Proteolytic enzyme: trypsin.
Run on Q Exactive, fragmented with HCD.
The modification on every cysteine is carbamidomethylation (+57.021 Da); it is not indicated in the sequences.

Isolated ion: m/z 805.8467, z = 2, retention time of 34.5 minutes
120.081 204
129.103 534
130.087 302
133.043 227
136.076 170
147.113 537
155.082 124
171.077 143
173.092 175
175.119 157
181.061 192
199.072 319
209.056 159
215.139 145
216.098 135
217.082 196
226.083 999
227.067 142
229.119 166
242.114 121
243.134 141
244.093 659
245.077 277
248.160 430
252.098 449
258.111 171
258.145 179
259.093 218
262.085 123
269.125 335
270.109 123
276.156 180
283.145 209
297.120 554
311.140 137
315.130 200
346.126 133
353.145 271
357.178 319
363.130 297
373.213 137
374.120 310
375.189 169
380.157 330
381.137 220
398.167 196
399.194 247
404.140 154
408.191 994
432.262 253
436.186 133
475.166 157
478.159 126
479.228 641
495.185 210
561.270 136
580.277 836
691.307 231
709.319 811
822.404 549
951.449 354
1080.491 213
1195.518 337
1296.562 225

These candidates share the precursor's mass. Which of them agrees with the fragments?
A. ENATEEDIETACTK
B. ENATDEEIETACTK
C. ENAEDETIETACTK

Selected: B, ENATDEEIETACTK.

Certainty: firm, 99%
Fragment assignments:
b2-H2O 226.08
y3 408.19
y5 580.28
y6 709.32
b2 244.09
y4 479.23
b3-H2O 297.12
y7 822.40
y1 147.11
y1-H2O 129.10
y2 248.16
y8 951.45
y10 1195.52
internal-TD-H2O 199.07
internal-DEE 374.12
y1-NH3 130.09
internal-DE 245.08
y6-H2O 691.31
C(cam) immonium 133.04
y11 1296.56
internal-EE 259.09
y9 1080.49
b3 315.13
internal-TD 217.08
b4-H2O 398.17
internal-AT 173.09
internal-TDEE 475.17
internal-EI-CO 215.14
b2-NH3 227.07
internal-EI 243.13
a2 216.10
internal-TDE 346.13
internal-AT-H2O 155.08
internal-CT 262.09